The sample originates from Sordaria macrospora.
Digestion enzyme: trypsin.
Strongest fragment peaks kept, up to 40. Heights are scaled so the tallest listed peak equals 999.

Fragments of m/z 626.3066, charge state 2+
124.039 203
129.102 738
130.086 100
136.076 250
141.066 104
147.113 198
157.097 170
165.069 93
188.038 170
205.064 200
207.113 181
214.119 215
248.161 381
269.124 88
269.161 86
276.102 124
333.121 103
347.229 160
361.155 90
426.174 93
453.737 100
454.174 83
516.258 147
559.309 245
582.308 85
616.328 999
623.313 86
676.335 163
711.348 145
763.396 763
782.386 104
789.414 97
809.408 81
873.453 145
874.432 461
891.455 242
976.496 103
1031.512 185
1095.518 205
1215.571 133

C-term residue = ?
Lysine, written K.

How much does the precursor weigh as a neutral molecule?
Applying (m/z − 1.00728) × 2 yields 1250.599 Da.

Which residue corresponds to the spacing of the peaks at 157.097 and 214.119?
Taking the difference yields 57.022, in agreement with glycine (G), residue mass 57.021.

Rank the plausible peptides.
1. GVGM[+15.9949]QFGPDVTK, probability 99%

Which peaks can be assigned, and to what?
129.102 a2, 130.086 y1-NH3, 147.113 y1, 157.097 b2, 205.064 internal-GM[+15.9949], 214.119 b3, 248.161 y2, 276.102 internal-M[+15.9949]Q, 333.121 internal-GM[+15.9949]Q, 347.229 y3, 361.155 b4, 559.309 y5, 616.328 y6, 763.396 y7, 873.453 y8-H2O, 874.432 y8-NH3, 891.455 y8, 1031.512 y10-CH4SO, 1095.518 y10

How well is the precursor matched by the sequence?
Theoretical m/z = 626.3055, thus error = +1.7 ppm.

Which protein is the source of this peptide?
Serine/threonine-protein phosphatase (SMACR_04499, A0A8S9A1T8), residues 382 to 393.

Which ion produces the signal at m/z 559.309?
m/z 559.309 is assigned as y5, that is, the last 5 residues (PDVTK), charge 1+.

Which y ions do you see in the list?
y1, y2, y3, y5, y6, y7, y8 and y10.